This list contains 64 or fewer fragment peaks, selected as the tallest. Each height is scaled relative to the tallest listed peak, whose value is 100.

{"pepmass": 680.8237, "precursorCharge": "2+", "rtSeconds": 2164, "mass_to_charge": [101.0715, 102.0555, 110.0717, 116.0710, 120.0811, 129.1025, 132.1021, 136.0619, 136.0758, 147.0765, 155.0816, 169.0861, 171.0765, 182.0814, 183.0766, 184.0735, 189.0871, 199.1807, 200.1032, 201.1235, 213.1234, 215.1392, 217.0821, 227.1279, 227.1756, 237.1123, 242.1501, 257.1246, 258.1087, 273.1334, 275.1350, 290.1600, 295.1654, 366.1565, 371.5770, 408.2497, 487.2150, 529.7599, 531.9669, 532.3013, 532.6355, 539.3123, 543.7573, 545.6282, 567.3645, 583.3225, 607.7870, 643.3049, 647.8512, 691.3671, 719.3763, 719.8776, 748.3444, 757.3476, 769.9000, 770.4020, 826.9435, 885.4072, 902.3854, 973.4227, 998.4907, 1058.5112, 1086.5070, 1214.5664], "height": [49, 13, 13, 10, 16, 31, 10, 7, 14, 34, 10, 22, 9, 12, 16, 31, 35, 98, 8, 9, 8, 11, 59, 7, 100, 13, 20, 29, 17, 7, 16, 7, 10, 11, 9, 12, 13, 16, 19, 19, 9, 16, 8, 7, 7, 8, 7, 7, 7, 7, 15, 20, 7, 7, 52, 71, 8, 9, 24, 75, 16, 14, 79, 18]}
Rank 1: SELDDRADALQAG, 0.99
Calculated monoisotopic mass: 1359.6266 Da
Backbone bonds with an ion: 6 of 12
Precursor neutral mass: 1359.633 Da
Order not fixed by the main ion series: S1-E2, L3-D8
Labelled peaks: 101.0715 = Q immonium, 102.0555 = E immonium, 147.0765 = y2, 189.0871 = a2, 217.0821 = b2, 257.1246 = y3-18, 258.1087 = y3-17, 275.1350 = y3, 487.2150 = b9^2, 543.7573 = b10^2, 607.7870 = b11^2, 643.3049 = b12^2, 902.3854 = b8, 973.4227 = b9, 1058.5112 = a10, 1086.5070 = b10, 1214.5664 = b11

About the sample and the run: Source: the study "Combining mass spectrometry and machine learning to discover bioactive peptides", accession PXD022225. Source organism: Mus musculus. Sample details: material: brain; strain: C57BL/KS; genotype: Lepr db/+; health: lean control; time: age 15 weeks. Undigested sample; no protease applied. The data were collected using HCD fragmentation.